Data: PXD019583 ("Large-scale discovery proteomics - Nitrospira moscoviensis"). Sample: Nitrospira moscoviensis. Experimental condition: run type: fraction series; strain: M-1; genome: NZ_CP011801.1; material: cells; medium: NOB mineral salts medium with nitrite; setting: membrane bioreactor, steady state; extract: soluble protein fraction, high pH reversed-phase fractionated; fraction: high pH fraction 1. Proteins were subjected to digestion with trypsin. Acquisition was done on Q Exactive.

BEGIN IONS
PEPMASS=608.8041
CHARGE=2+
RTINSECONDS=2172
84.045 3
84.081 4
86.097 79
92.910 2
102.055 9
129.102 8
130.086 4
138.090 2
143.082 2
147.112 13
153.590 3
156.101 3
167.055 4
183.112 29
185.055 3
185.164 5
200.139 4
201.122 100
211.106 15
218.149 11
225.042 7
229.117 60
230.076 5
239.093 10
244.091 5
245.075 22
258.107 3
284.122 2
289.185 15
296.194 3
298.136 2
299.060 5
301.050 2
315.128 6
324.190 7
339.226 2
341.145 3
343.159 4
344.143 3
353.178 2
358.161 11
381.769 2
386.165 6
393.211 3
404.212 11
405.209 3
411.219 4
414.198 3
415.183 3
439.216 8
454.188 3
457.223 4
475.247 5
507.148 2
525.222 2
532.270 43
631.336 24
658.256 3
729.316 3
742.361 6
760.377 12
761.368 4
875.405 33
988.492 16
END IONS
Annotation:
84.045 Imm-E-H2O
84.081 Imm-K-NH3
86.097 Imm-L/I
102.055 a_1
129.102 y_1-H2O
130.086 y_1-NH3
143.082 internal-AA
147.112 y_1
200.139 y_2-H2O
201.122 a_2
211.106 b_2-H2O
218.149 y_2
229.117 b_2
244.091 internal-GAD
245.075 internal-DE
258.107 internal-ADA
289.185 y_3
315.128 internal-GADA
324.190 b_3-H2O
343.159 internal-VGAD
344.143 internal-DEV
358.161 internal-IDE
404.212 y_4
439.216 b_4-H2O
457.223 b_4
475.247 y_5
532.270 y_6
631.336 y_7
742.361 b_7
760.377 y_8
875.405 y_9
988.492 y_10
Matches:
#1 EVIDEVGADAAK - 99%
Theoretical neutral mass: 1215.5983 Da
Precursor error: -3.8 ppm
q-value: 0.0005
Organism: Nitrospira moscoviensis